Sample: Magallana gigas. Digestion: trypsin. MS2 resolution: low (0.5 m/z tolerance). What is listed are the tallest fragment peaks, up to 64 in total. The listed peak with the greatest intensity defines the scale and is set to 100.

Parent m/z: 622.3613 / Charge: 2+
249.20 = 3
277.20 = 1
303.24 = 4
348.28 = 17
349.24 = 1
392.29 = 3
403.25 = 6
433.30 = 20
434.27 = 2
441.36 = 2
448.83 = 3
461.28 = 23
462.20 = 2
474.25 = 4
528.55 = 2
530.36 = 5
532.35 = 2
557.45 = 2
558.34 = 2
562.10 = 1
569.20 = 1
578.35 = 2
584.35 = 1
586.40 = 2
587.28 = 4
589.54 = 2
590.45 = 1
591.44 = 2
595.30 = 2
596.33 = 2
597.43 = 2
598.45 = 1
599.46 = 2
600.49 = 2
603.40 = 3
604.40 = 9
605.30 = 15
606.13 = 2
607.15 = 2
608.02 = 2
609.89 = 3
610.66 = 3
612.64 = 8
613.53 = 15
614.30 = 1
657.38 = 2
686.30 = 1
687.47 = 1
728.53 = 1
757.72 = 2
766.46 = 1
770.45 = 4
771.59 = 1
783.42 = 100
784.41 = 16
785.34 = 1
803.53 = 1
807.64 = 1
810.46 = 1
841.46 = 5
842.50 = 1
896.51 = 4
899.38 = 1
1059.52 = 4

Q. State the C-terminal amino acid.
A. R, arginine.

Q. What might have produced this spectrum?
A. LAYIPVIAGGNR (confidence 0.99)

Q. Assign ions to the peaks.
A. 348.28 is b3, 392.29 is y8²⁺, 403.25 is y4, 433.30 is a4, 448.83 is y9²⁺, 461.28 is b4, 462.20 is b4 isotope, 474.25 is y5, 587.28 is y6, 613.53 is p-H2O²⁺, 657.38 is b6, 770.45 is b7, 771.59 is b7 isotope, 783.42 is y8, 784.41 is y8 isotope, 841.46 is b8, 842.50 is b8 isotope, 896.51 is y9, 1059.52 is y10

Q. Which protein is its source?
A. Aminopeptidase P N-terminal domain-containing protein (A0A8W8L8E4), residues 277 to 288 (shared; other genes: 1).

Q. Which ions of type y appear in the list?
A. y4, y5, y6, y8, y9 and y10.

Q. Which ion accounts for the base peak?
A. mz=783.42; ion=y8; description=the last 8 residues (PVIAGGNR), charge 1+

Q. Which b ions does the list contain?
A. b3, b4, b6, b7 and b8.